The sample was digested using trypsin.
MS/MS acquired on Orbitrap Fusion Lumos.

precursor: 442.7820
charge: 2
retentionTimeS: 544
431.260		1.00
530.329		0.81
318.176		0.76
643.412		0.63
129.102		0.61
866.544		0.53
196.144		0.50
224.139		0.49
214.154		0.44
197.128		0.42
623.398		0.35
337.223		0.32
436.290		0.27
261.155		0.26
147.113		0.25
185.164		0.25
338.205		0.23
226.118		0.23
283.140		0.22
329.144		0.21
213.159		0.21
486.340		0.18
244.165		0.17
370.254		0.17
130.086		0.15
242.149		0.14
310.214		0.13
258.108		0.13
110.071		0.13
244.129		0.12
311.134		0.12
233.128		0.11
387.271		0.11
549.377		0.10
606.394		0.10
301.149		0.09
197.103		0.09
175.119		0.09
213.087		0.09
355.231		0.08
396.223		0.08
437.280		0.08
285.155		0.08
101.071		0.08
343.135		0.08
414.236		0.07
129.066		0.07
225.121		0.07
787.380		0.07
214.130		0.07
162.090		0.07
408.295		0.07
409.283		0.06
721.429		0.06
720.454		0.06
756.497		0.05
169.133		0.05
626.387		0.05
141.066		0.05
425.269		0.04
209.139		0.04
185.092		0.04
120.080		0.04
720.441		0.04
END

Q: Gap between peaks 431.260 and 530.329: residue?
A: The match is valine (V): gap 99.069, residue mass 99.068.

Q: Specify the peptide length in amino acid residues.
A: Number of residues: 8.

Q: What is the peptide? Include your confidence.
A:
1) QLIVLGNK, 99%

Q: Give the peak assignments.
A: a1 = 101.071, y1-H2O = 129.102, y1-NH3 = 130.086, y1 = 147.113, int. IV-CO = 185.164, int. IV = 213.159, a2 = 214.154, b2-H2O = 224.139, b2-NH3 = 225.121, b2 = 242.149, y2-NH3 = 244.129, y2 = 261.155, int. LGN = 285.155, y3-NH3 = 301.149, y3 = 318.176, b3-H2O = 337.223, b3-NH3 = 338.205, b3 = 355.231, y4-NH3 = 414.236, y4 = 431.260, b4-H2O = 436.290, y5 = 530.329, b5-H2O = 549.377, b6-H2O = 606.394, y6-NH3 = 626.387, y6 = 643.412, b7-H2O = 720.441, b7-NH3 = 721.429, y7 = 756.497

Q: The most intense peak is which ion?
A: The identity of the m/z 431.260 peak is y4: the last 4 residues (LGNK), charge 1+.

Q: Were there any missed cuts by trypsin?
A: Missed cleavages: none.

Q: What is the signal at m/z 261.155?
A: For m/z 261.155, the assignment is y2: the last 2 residues (NK), charge 1+.

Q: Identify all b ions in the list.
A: b2 and b3.